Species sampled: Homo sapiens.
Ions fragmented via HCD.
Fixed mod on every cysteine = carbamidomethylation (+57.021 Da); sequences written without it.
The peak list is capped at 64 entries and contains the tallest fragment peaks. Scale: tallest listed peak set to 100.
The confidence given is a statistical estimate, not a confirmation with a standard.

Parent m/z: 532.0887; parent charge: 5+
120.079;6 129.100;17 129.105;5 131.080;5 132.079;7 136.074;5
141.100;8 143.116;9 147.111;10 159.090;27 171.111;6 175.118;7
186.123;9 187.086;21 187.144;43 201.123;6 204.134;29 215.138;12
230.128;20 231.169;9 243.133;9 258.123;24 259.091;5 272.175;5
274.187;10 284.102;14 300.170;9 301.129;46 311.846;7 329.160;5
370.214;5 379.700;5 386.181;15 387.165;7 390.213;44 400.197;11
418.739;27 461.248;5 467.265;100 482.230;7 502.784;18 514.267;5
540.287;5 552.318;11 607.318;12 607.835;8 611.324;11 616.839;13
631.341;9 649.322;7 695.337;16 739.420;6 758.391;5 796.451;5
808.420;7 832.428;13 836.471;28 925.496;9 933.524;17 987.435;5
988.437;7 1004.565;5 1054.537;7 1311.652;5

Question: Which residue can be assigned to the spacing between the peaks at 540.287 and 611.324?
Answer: The spacing of 71.037 matches alanine (A), whose residue mass is 71.037.

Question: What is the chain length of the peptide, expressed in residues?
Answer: 24 residues.

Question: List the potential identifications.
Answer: AWEAGKPLSIEEIEVAPPKAHEVR (confidence 99%)

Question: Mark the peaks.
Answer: 175.12 (y1); 274.19 (y2); 540.29 (y4); 611.32 (y5); 739.42 (y6); 370.21 (y6++); 836.47 (y7); 418.74 (y7++); 933.52 (y8); 467.27 (y8++); 311.85 (y8+++); 1004.57 (y9); 502.78 (y9++); 552.32 (y10++); 616.84 (y11++); 258.12 (b2); 387.17 (b3); 1311.65 (b12); 607.84 (y11-H2O++); 230.13 (a2); 143.12 (internal VA-CO); 171.11 (internal VA); 186.12 (internal GK); 201.12 (internal LS); 215.14 (internal IE-CO); 243.13 (internal IE); 259.09 (internal EE); 159.09 (imm. W)

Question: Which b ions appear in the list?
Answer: b2, b3 and b12.

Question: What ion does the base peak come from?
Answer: The ion observed at m/z 467.265 is y8++. It represents the last 8 residues (PPKAHEVR), charge 2+.

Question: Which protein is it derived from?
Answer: Alcohol dehydrogenase class-3 (ADH5, P11766), residues 13 to 36.